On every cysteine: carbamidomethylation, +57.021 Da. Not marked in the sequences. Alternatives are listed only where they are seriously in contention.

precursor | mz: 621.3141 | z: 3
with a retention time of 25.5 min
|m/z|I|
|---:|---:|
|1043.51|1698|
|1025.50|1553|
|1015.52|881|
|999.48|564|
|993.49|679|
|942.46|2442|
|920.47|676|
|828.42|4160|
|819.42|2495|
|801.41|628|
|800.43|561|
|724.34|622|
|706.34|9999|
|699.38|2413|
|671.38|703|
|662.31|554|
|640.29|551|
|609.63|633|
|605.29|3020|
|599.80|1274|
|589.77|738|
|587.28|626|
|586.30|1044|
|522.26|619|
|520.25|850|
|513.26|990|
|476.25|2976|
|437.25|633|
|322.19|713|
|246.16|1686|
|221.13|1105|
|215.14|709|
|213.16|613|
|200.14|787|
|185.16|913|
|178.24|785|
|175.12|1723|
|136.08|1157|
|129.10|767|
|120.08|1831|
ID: NLRDSLENTLTETEAR
Conf.: firm, 99%
Chemical formula: C75H128N24O31
Calculated monoisotopic mass: 1860.9177 Da
Mass error: +1.5 ppm
Matched intensity: 74%
Cleavages seen: 10 of 15
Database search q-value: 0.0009
Neutral mass: 1860.920 Da
Specificity: one end was not made by the enzyme
Order not fixed by the main ion series: N1-S5, T13-E14
Assignments: y1 at 175.12, a2 at 200.14, internal-TL at 215.14, y2 at 246.16, y4 at 476.25, b9-H2O(2+) at 513.26, b9(2+) at 522.26, b5 at 586.30, y5-H2O at 587.28, y5 at 605.29, a6 at 671.38, b6 at 699.38, y6 at 706.34, a7 at 800.43, y7-H2O at 801.41, y7 at 819.42, b7 at 828.42, y8 at 920.47, b8 at 942.46, a9 at 1015.52, b9-H2O at 1025.50, b9 at 1043.51

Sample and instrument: Organism: Homo sapiens. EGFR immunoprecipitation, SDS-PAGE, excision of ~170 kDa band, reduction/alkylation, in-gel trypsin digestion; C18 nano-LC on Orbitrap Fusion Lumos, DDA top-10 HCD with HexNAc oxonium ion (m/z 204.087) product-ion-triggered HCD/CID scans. Experimental condition: material: EGFR immunoprecipitate from colorectal cancer cells (in-gel digest); extract: EGFR immunoprecipitation, ~170 kDa gel band. The peptides come from proteins digested with trypsin. Method used for fragmentation: HCD.